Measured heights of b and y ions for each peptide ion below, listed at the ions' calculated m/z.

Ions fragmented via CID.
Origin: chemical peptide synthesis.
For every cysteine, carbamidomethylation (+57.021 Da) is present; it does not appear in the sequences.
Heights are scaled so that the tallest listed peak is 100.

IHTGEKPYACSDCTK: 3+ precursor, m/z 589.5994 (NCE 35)
176.603/1 [b(3)^2],
205.113/1 [b(4)^2],
248.160/1 [y(2)],
251.150/27 [b(2)],
262.113/1 [y(4)^2],
269.635/1 [b(5)^2],
305.629/1 [y(5)^2],
333.682/1 [b(6)^2],
352.198/3 [b(3)],
382.208/1 [b(7)^2],
385.644/1 [y(6)^2],
408.191/8 [y(3)],
409.219/2 [b(4)],
421.163/1 [y(7)^2],
463.740/1 [b(8)^2],
499.259/2 [b(9)^2],
523.218/2 [y(4)],
538.262/2 [b(5)],
551.221/6 [y(9)^2],
579.274/3 [b(10)^2],
610.250/3 [y(5)],
615.268/5 [y(10)^2],
622.790/1 [b(11)^2],
666.357/1 [b(6)],
680.304/7 [b(12)^2],
708.300/29 [y(12)^2],
758.824/100 [y(13)^2],
763.410/2 [b(7)],
770.281/7 [y(6)],
810.843/4 [b(14)^2],
827.353/2 [y(14)^2],
841.318/4 [y(7)],
926.473/1 [b(8)],
997.510/2 [b(9)],
1004.381/1 [y(8)],
1101.434/4 [y(9)],
1229.529/1 [y(10)],
1244.573/1 [b(11)]

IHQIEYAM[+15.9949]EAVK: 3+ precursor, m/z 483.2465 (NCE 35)
147.113/8 [y(1)],
159.113/1 [y(3)^2],
190.108/1 [b(3)^2],
223.634/1 [y(4)^2],
246.181/8 [y(2)],
246.650/8 [b(4)^2],
251.150/4 [b(2)],
297.152/19 [y(5)^2],
311.171/35 [b(5)^2],
317.218/3 [y(3)],
332.670/20 [y(6)^2],
379.209/21 [b(3)],
392.703/31 [b(6)^2],
414.202/100 [y(7)^2],
428.222/29 [b(7)^2],
446.261/12 [y(4)],
478.723/1 [y(8)^2],
492.293/19 [b(4)],
501.739/10 [b(8)^2],
535.265/1 [y(9)^2],
566.261/5 [b(9)^2],
593.296/48 [y(5)],
599.295/2 [y(10)^2],
601.779/41 [b(10)^2],
621.336/48 [b(5)],
651.313/92 [b(11)^2],
664.333/43 [y(6)],
784.399/11 [b(6)],
827.397/49 [y(7)],
855.436/2 [b(7)],
956.439/1 [y(8)],
1002.471/1 [b(8)],
1069.523/1 [y(9)],
1131.514/1 [b(9)],
1202.551/1 [b(10)]

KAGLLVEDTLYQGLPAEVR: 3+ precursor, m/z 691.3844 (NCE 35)
200.139/1 [b(2)],
242.168/1 [b(5)^2],
257.161/1 [b(3)],
274.187/3 [y(2)],
286.164/9 [y(5)^2],
342.706/1 [y(6)^2],
356.224/1 [b(7)^2],
370.245/2 [b(4)],
371.216/1 [y(7)^2],
403.230/2 [y(3)],
435.246/7 [y(8)^2],
464.261/1 [b(9)^2],
474.267/3 [y(4)],
483.329/3 [b(5)],
516.777/9 [y(9)^2],
520.803/1 [b(10)^2],
571.320/100 [y(5)],
573.319/6 [y(10)^2],
582.397/5 [b(6)],
602.335/10 [b(11)^2],
666.364/29 [b(12)^2],
681.357/2 [y(12)^2],
684.404/6 [y(6)],
694.875/4 [b(13)^2],
711.440/2 [b(7)],
741.425/46 [y(7)],
745.878/3 [y(13)^2],
751.417/61 [b(14)^2],
795.412/1 [y(14)^2],
799.943/2 [b(15)^2],
826.467/1 [b(8)],
835.462/1 [b(16)^2],
851.954/1 [y(15)^2],
869.484/16 [y(8)],
899.983/3 [b(17)^2],
908.496/1 [y(16)^2],
927.515/3 [b(9)],
937.007/1 [y(17)^2],
949.517/3 [b(18)^2],
972.525/1 [y(18)^2],
1032.547/5 [y(9)],
1040.599/13 [b(10)],
1145.631/1 [y(10)],
1203.662/8 [b(11)],
1246.679/1 [y(11)],
1331.721/1 [b(12)],
1388.742/1 [b(13)],
1501.826/2 [b(14)]

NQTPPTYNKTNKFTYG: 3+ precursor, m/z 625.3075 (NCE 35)
239.103/1 [y(2)],
243.109/9 [b(2)],
308.160/1 [y(5)^2],
340.150/1 [y(3)],
344.156/4 [b(3)],
365.182/4 [y(6)^2],
415.706/1 [y(7)^2],
441.209/1 [b(4)],
487.219/1 [y(4)],
536.775/3 [y(9)^2],
538.262/5 [b(5)],
573.283/2 [b(10)^2],
618.306/1 [y(10)^2],
630.304/1 [b(11)^2],
639.310/1 [b(6)],
668.830/1 [y(11)^2],
694.352/1 [b(12)^2],
717.357/5 [y(12)^2],
729.357/1 [y(6)],
765.883/100 [y(13)^2],
767.886/3 [b(13)^2],
802.373/1 [b(7)],
816.407/80 [y(14)^2],
818.410/3 [b(14)^2],
830.404/2 [y(7)],
880.436/1 [y(15)^2],
899.942/1 [b(15)^2],
916.416/1 [b(8)],
958.499/1 [y(8)],
1044.511/1 [b(9)],
1072.542/1 [y(9)],
1145.559/1 [b(10)],
1235.605/1 [y(10)],
1259.601/1 [b(11)],
1433.706/1 [y(12)]

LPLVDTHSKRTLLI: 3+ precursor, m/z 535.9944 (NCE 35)
211.144/11 [b(2)],
245.186/1 [y(2)],
308.213/1 [y(5)^2],
324.228/3 [b(3)],
358.270/1 [y(3)],
372.261/1 [y(6)^2],
388.719/1 [b(7)^2],
415.777/4 [y(7)^2],
423.297/3 [b(4)],
432.235/1 [b(8)^2],
459.318/1 [y(4)],
484.306/3 [y(8)^2],
496.282/1 [b(9)^2],
534.830/1 [y(9)^2],
538.324/1 [b(5)],
574.333/1 [b(10)^2],
592.343/15 [y(10)^2],
615.419/2 [y(5)],
624.857/2 [b(11)^2],
639.371/1 [b(6)],
641.878/36 [y(11)^2],
681.399/7 [b(12)^2],
698.420/100 [y(12)^2],
737.941/12 [b(13)^2],
743.514/2 [y(6)],
746.946/61 [y(13)^2],
776.430/1 [b(7)],
830.546/9 [y(7)],
863.462/1 [b(8)],
967.605/1 [y(8)],
991.557/1 [b(9)],
1068.652/1 [y(9)],
1183.679/1 [y(10)]

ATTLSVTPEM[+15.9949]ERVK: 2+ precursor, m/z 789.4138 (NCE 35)
246.181/1 [y(2)],
274.140/2 [b(3)],
387.224/3 [b(4)],
402.282/6 [y(3)],
452.731/3 [y(7)^2],
474.256/4 [b(5)],
503.255/3 [y(8)^2],
531.325/5 [y(4)],
552.790/3 [y(9)^2],
573.324/4 [b(6)],
596.306/14 [y(10)^2],
652.848/8 [y(11)^2],
674.372/12 [b(7)],
678.360/9 [y(5)],
703.371/20 [y(12)^2],
771.425/55 [b(8)],
807.403/2 [y(6)],
900.467/2 [b(9)],
904.456/100 [y(7)],
1005.503/91 [y(8)],
1047.503/1 [b(10)],
1104.572/25 [y(9)],
1176.545/3 [b(11)],
1191.604/32 [y(10)],
1304.688/3 [y(11)],
1332.646/3 [b(12)],
1405.736/1 [y(12)],
1431.715/5 [b(13)]

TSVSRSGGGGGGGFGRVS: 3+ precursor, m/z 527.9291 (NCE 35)
189.087/5 [b(2)],
205.118/1 [y(2)],
266.148/1 [b(5)^2],
283.158/5 [y(5)^2],
288.155/1 [b(3)],
309.664/1 [b(6)^2],
311.669/3 [y(6)^2],
338.175/1 [b(7)^2],
340.180/3 [y(7)^2],
361.219/2 [y(3)],
366.685/1 [b(8)^2],
368.690/3 [y(8)^2],
375.187/1 [b(4)],
395.196/1 [b(9)^2],
397.201/2 [y(9)^2],
418.241/37 [y(4)],
423.707/2 [b(10)^2],
425.712/3 [y(10)^2],
452.218/5 [b(11)^2],
454.223/3 [y(11)^2],
480.728/8 [b(12)^2],
482.733/1 [y(12)^2],
509.239/9 [b(13)^2],
531.289/1 [b(5)],
565.309/17 [y(5)],
582.773/21 [b(14)^2],
604.300/5 [y(14)^2],
611.284/1 [b(15)^2],
618.321/1 [b(6)],
622.331/15 [y(6)],
647.816/32 [y(15)^2],
675.342/1 [b(7)],
679.352/10 [y(7)],
689.335/9 [b(16)^2],
697.350/100 [y(16)^2],
732.363/3 [b(8)],
736.374/5 [y(8)],
738.869/10 [b(17)^2],
740.866/11 [y(17)^2],
789.385/3 [b(9)],
793.395/2 [y(9)],
846.406/3 [b(10)],
850.417/1 [y(10)],
903.428/3 [b(11)],
907.438/1 [y(11)],
960.449/1 [b(12)],
964.460/1 [y(12)],
1017.471/2 [b(13)],
1051.492/1 [y(13)]

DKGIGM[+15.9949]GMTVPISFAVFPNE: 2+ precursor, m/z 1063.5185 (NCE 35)
359.156/23 [y(3)],
414.235/1 [b(4)],
471.256/1 [b(5)],
506.225/30 [y(4)],
552.265/3 [b(11)^2],
605.293/3 [y(5)],
618.292/1 [b(6)],
652.323/1 [b(13)^2],
675.313/1 [b(7)],
676.330/4 [y(6)],
761.376/4 [b(15)^2],
806.354/4 [b(8)],
810.910/5 [b(16)^2],
823.398/3 [y(7)],
884.444/9 [b(17)^2],
907.401/3 [b(9)],
910.430/12 [y(8)],
932.970/15 [b(18)^2],
989.992/37 [b(19)^2],
1006.470/100 [b(10)],
1023.515/8 [y(9)],
1103.522/6 [b(11)],
1120.567/68 [y(10)],
1216.606/14 [b(12)],
1219.636/3 [y(11)],
1303.638/4 [b(13)],
1320.683/2 [y(12)],
1450.707/6 [b(14)],
1451.724/5 [y(13)],
1508.745/1 [y(14)],
1521.744/7 [b(15)],
1620.812/42 [b(16)],
1655.781/1 [y(15)],
1712.802/4 [y(16)],
1767.881/53 [b(17)],
1825.886/1 [y(17)],
1864.934/1 [b(18)],
1882.908/1 [y(18)]

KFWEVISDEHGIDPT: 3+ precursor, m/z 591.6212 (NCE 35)
217.118/11 [y(2)],
276.171/2 [b(2)],
296.150/1 [b(4)^2],
320.158/1 [y(6)^2],
332.145/28 [y(3)],
345.684/1 [b(5)^2],
384.680/1 [y(7)^2],
402.226/1 [b(6)^2],
442.193/1 [y(8)^2],
445.742/2 [b(7)^2],
462.250/1 [b(3)],
485.709/3 [y(9)^2],
502.251/1 [y(5)],
503.256/2 [b(8)^2],
542.251/1 [y(10)^2],
567.777/5 [b(9)^2],
591.293/1 [b(4)],
636.306/9 [b(10)^2],
639.310/1 [y(6)],
656.307/22 [y(12)^2],
664.817/4 [b(11)^2],
690.361/9 [b(5)],
721.359/100 [b(12)^2],
749.346/1 [y(13)^2],
768.352/1 [y(7)],
778.873/94 [b(13)^2],
803.445/5 [b(6)],
822.881/1 [y(14)^2],
827.399/33 [b(14)^2],
883.379/1 [y(8)],
890.477/1 [b(7)],
970.411/3 [y(9)],
1005.504/11 [b(8)],
1083.495/1 [y(10)],
1134.547/2 [b(9)],
1182.564/1 [y(11)],
1271.605/1 [b(10)],
1328.627/1 [b(11)]

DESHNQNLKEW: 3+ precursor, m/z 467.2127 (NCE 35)
205.097/6 [y(1)],
231.621/1 [y(3)^2],
235.088/1 [b(4)^2],
245.077/27 [b(2)],
288.163/3 [y(4)^2],
292.109/2 [b(5)^2],
332.109/1 [b(3)],
334.140/4 [y(2)],
345.184/2 [y(5)^2],
356.138/13 [b(6)^2],
409.214/4 [y(6)^2],
413.160/14 [b(7)^2],
462.235/7 [y(3)],
469.168/1 [b(4)],
469.702/1 [b(8)^2],
533.749/1 [b(9)^2],
534.765/2 [y(8)^2],
575.319/22 [y(4)],
578.281/100 [y(9)^2],
583.211/4 [b(5)],
598.271/20 [b(10)^2],
642.802/1 [y(10)^2],
689.362/13 [y(5)],
711.269/3 [b(6)],
817.420/1 [y(6)],
825.312/2 [b(7)],
931.463/1 [y(7)],
938.396/1 [b(8)],
1066.491/1 [b(9)]

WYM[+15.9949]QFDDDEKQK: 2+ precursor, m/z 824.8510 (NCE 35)
275.171/11 [y(2)],
350.150/21 [b(2)],
381.685/1 [y(6)^2],
403.266/13 [y(3)],
439.199/3 [y(7)^2],
497.185/27 [b(3)],
532.309/47 [y(4)],
576.762/3 [y(9)^2],
625.244/16 [b(4)],
647.336/40 [y(5)],
650.280/100 [y(10)^2],
731.811/56 [y(11)^2],
751.798/8 [b(11)^2],
762.363/71 [y(6)],
772.312/18 [b(5)],
877.390/58 [y(7)],
887.339/24 [b(6)],
1002.366/23 [b(7)],
1024.458/66 [y(8)],
1117.393/31 [b(8)],
1152.517/37 [y(9)],
1246.436/13 [b(9)],
1299.552/43 [y(10)],
1374.531/16 [b(10)],
1462.615/4 [y(11)],
1502.589/15 [b(11)]

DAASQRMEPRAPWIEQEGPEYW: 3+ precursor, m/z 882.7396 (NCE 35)
258.108/1 [b(3)],
315.154/1 [b(6)^2],
345.140/1 [b(4)],
368.160/8 [y(2)],
445.195/1 [b(8)^2],
473.199/1 [b(5)],
493.722/1 [b(9)^2],
497.203/1 [y(3)],
571.772/7 [b(10)^2],
594.256/8 [y(4)],
607.291/10 [b(11)^2],
629.300/2 [b(6)],
651.277/14 [y(5)],
655.817/1 [b(12)^2],
748.857/21 [b(13)^2],
760.341/15 [b(7)],
780.320/20 [y(6)],
805.399/55 [b(14)^2],
830.891/1 [y(13)^2],
869.920/22 [b(15)^2],
889.383/5 [b(8)],
908.378/7 [y(7)],
933.949/28 [b(16)^2],
943.939/2 [y(15)^2],
986.436/1 [b(9)],
998.471/63 [b(17)^2],
1009.459/2 [y(16)^2],
1026.981/38 [b(18)^2],
1037.421/13 [y(8)],
1075.508/1 [b(19)^2],
1140.029/99 [b(20)^2],
1142.537/2 [b(10)],
1150.505/5 [y(9)],
1151.539/4 [y(18)^2],
1195.055/4 [y(19)^2],
1213.574/2 [b(11)],
1221.561/100 [b(21)^2],
1230.574/2 [y(20)^2],
1310.627/1 [b(12)],
1336.584/1 [y(10)],
1433.637/3 [y(11)],
1496.706/1 [b(13)],
1504.674/1 [y(12)],
1738.833/1 [b(15)]

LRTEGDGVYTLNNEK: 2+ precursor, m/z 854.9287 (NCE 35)
270.192/1 [b(2)],
276.155/2 [y(2)],
365.180/1 [b(7)^2],
371.240/2 [b(3)],
390.198/6 [y(3)],
414.714/1 [b(8)^2],
441.222/1 [y(7)^2],
496.246/1 [b(9)^2],
500.283/17 [b(4)],
504.241/17 [y(4)],
519.267/1 [y(9)^2],
557.304/2 [b(5)],
603.312/2 [b(11)^2],
605.291/1 [y(11)^2],
617.325/13 [y(5)],
660.333/2 [b(12)^2],
669.812/2 [y(12)^2],
672.331/100 [b(6)],
717.355/3 [b(13)^2],
718.373/20 [y(6)],
720.336/1 [y(13)^2],
729.353/5 [b(7)],
781.876/13 [b(14)^2],
828.421/37 [b(8)],
881.436/19 [y(7)],
980.505/3 [y(8)],
991.484/35 [b(9)],
1037.526/78 [y(9)],
1092.532/18 [b(10)],
1152.553/3 [y(10)],
1205.616/33 [b(11)],
1209.575/15 [y(11)],
1319.659/20 [b(12)],
1338.617/2 [y(12)],
1433.702/12 [b(13)],
1439.665/6 [y(13)],
1562.745/14 [b(14)]